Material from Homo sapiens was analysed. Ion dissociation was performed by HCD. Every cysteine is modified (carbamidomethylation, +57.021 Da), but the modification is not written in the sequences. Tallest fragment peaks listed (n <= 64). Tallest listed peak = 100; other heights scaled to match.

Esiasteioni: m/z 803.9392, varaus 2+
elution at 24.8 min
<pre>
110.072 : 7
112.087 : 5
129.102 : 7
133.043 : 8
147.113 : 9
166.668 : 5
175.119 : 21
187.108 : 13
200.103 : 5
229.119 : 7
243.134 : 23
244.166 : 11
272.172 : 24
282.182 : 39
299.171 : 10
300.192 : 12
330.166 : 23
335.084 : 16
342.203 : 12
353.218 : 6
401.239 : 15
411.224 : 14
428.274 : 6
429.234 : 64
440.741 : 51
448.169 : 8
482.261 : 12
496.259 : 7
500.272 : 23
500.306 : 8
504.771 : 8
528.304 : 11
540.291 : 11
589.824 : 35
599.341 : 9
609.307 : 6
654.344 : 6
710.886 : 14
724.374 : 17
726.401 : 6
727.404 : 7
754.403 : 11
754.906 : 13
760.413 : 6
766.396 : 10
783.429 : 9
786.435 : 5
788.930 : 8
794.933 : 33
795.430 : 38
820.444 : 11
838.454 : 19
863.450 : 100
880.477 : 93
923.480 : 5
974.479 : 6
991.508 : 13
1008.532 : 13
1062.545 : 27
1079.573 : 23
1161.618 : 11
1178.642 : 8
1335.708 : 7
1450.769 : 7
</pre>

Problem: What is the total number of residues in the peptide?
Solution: Residue count: 15.

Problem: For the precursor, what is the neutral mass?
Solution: A neutral mass of 1605.864 Da follows from (m/z − 1.00728) × 2.

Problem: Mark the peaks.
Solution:
175.119 → y1+ +R
272.172 → y2+ +P
428.274 → y3+ +R
726.401 → y6+ +PSN
783.429 → y7+ +G
880.477 → y8+ +P
440.741 → y8++
1008.532 → y9+ +Q
504.771 → y9++
1079.573 → y10+ +A
540.291 → y10++
1178.642 → y11+ +V
589.824 → y11++
654.344 → y12++ +E
710.886 → y13++ +L
754.403 → y14++ +S
187.108 → b2+ +VS
300.192 → b3+ +L
429.234 → b4+ +E
528.304 → b5+ +V
599.341 → b6+ +A
727.404 → b7+ +Q
1335.708 → b13+
766.396 → y7-NH3+
991.508 → y9-NH3+
496.259 → y9-NH3++
1062.545 → y10-NH3+
1161.618 → y11-NH3+
282.182 → b3-H2O+
411.224 → b4-H2O+
401.239 → a4+
500.306 → a5+
794.933 → precursor-H2O++
795.430 → precursor-NH3++
200.103 → int AQ
229.119 → int EV
243.134 → int LE
299.171 → int VAQ
330.166 → int SLE
342.203 → int LEV
609.307 → int PGPSNR
112.087 → Imm-R-NH3
754.906 → y14++ iso1

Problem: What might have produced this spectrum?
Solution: VSLEVAQPGPSNRPR, probability 99%